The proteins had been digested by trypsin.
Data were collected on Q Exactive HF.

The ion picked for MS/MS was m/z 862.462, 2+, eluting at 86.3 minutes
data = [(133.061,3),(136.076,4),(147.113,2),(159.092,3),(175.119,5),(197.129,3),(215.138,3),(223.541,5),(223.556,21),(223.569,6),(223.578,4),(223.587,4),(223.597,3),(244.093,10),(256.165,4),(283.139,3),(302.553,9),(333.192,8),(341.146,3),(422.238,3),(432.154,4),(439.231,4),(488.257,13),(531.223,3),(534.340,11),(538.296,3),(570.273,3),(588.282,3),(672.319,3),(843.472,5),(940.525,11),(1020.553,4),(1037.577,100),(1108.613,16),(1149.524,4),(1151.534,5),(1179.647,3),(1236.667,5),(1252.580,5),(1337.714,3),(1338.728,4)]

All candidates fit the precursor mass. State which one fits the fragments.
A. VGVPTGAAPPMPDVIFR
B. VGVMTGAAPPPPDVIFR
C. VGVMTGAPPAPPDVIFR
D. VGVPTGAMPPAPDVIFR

B = VGVMTGAAPPPPDVIFR. b and y ions with a match: 3 for A, 11 for B, 9 for C and 3 for D.

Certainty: almost certain
Annotated peaks: 1037.577 -> y9, 1108.613 -> y10, 488.257 -> b5, 534.340 -> y4, 940.525 -> y8, 1236.667 -> y12, 843.472 -> y7, 175.119 -> y1, 1020.553 -> y9-NH3, 256.165 -> b3, 1338.728 -> y13 iso1, 1179.647 -> y11, 1337.714 -> y13